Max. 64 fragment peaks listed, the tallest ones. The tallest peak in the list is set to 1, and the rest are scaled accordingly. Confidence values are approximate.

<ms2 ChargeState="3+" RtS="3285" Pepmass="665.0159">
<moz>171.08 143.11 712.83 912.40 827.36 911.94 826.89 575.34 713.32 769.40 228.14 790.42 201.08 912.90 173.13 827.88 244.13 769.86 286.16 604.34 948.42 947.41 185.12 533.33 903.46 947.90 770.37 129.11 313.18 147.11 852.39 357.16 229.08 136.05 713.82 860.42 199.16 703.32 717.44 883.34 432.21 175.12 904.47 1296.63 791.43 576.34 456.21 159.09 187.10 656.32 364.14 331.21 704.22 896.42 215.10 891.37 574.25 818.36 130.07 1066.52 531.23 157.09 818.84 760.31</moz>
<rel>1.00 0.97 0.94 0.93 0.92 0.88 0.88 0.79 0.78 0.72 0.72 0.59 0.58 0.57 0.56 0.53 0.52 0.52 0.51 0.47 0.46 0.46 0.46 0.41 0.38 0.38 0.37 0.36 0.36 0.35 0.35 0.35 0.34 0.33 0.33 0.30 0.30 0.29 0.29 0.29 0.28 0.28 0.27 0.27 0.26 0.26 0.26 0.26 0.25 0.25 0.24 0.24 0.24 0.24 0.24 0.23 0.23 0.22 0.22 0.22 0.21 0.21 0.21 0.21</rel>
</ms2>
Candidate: VAGLDLGADDYLSKPFSPK
Confidence: 0.99
Matched intensity: 46%
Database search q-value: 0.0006
Neutral mass: 1992.026 Da
Fragment ions: 147.11 -> y1, 244.13 -> y2, 331.21 -> y3, 575.34 -> y5, 703.32 -> y6, 790.42 -> y7, 903.46 -> y8, 1066.52 -> y9, 1296.63 -> y11, 712.83 -> y13^2, 769.40 -> y14^2, 827.36 -> y15^2, 883.34 -> y16^2, 912.40 -> y17^2, 947.41 -> y18^2, 171.08 -> b2, 228.14 -> b3, 456.21 -> b5, 129.11 -> y1-18, 143.11 -> a2, 818.36 -> y15-17^2 or y15-18^2, 136.05 -> immonium Y, 576.34 -> y5+i, 791.43 -> y7+i, 904.47 -> y8+i

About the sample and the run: Sample details: organism: marine plankton community; material: filtered near-surface seawater particles. Digest: trypsin. The instrument in this experiment was Orbitrap Fusion. The fragment scans are low resolution (about ±0.5 m/z).